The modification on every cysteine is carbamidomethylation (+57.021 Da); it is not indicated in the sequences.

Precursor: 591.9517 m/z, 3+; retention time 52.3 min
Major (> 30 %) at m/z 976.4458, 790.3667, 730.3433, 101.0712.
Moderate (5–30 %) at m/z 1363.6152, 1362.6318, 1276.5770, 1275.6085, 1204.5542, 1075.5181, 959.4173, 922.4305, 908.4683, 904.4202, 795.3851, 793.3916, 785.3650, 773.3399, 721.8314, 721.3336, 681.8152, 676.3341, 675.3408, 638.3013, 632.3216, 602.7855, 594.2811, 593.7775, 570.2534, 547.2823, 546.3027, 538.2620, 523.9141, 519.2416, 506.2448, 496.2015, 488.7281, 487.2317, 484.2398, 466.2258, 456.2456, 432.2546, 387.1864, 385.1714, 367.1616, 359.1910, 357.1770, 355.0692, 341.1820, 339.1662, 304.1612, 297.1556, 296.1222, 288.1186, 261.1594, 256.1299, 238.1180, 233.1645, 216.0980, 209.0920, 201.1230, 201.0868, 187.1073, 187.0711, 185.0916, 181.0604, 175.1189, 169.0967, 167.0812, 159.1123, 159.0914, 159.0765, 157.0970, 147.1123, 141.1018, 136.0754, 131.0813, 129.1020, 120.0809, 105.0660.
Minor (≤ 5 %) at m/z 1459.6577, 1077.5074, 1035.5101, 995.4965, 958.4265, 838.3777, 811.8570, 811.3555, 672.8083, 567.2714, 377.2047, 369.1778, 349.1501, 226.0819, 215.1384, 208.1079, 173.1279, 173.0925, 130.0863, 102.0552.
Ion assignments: 175.1189 -> y1, 304.1612 -> y2, 432.2546 -> y3, 547.2823 -> y4, 790.3667 -> y6, 976.4458 -> y7, 488.7281 -> y7++, 1075.5181 -> y8, 538.2620 -> y8++, 1204.5542 -> y9, 602.7855 -> y9++, 1275.6085 -> y10, 638.3013 -> y10++, 1362.6318 -> y11, 681.8152 -> y11++, 730.3433 -> y12++, 487.2317 -> y12+++, 187.1073 -> b2, 773.3399 -> y6-NH3, 958.4265 -> y7-H2O, 959.4173 -> y7-NH3, 593.7775 -> y9-H2O++, 672.8083 -> y11-H2O++, 721.3336 -> y12-H2O++, 721.8314 -> y12-NH3++, 785.3650 -> y13-H2O++, 169.0967 -> b2-H2O, 297.1556 -> b3-H2O, 159.1123 -> a2, 131.0813 -> internal SA-CO, 157.0970 -> internal PS-CO, 159.0765 -> internal SA, 167.0812 -> internal PS-H2O, 173.0925 -> internal AE-CO, 185.0916 -> internal PS, 201.0868 -> internal AE, 216.0980 -> internal SQ, 238.1180 -> internal PSA-H2O, 256.1299 -> internal PSA, 288.1186 -> internal SAE, 385.1714 -> internal PSAE, 387.1864 -> internal SAEV, 484.2398 -> internal PSAEV, 101.0712 -> imm Q, 102.0552 -> imm E, 159.0914 -> imm W, 594.2811 -> y9-H2O++ isotope
Suggested sequence: VSQPSAEVWNEN[Deamidated]KER, likely, 65%; alternatively VSQPSAEVWN[Deamidated]ENKER, long shot, 30%
Too few site-determining ions to place the modification firmly.
Protein: Golgi-associated RAB2 interactor protein 3 (GARIN3, Q8TC56)
Protein positions: 417-431

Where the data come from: Material from Homo sapiens was analysed. Experimental condition: material: ejaculated spermatozoa. Proteolysis was carried out with trypsin. Fragment ions were generated by HCD.